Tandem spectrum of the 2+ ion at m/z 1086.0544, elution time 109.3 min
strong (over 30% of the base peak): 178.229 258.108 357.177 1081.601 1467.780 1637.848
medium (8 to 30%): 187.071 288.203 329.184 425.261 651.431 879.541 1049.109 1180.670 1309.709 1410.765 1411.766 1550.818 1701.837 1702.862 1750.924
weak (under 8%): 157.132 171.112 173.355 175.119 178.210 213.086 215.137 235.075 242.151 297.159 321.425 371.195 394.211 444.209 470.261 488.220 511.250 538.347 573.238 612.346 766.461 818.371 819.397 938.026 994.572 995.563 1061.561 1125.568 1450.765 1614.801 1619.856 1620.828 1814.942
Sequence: DAAVISM(+15.99)GTEVSDLDLLHIR [99%]
Elemental formula: C92H155N25O33S
Calculated monoisotopic mass: 2170.0940 Da
Precursor mass error: +0.1 ppm
Bond coverage: 18 of 19
From protein: Probable nucleolar protein 5-2 (NOP5-2, Q9MAB3)
Protein positions: 235-254
Neutral mass: 2170.094 Da
Residues whose order the peaks leave open: D1-A2
Assigned peaks:
175.119  y1
288.203  y2
425.261  y3
538.347  y4
651.431  y5
766.461  y6
879.541  y7
994.572  y8
1081.601  y9
1180.670  y10
1309.709  y11
1410.765  y12
1467.780  y13
1614.801  y14
1701.837  y15
1814.942  y16
187.071  b2
258.108  b3
357.177  b4
470.261  b5
1450.765  y13-NH3
1550.818  y14-CH4SO
1637.848  y15-CH4SO
1750.924  y16-CH4SO
329.184  a4
171.112  internal AV
235.075  internal SM(+15.99)
242.151  internal AAV
1411.766  y12 isotope

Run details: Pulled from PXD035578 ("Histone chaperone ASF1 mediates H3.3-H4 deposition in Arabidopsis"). Taxon: Arabidopsis thaliana. Sample conditions: strain: Col-0; method: IP-MS, 140 min gradient, Orbitrap. The protease here was trypsin. Peptides were fragmented with HCD.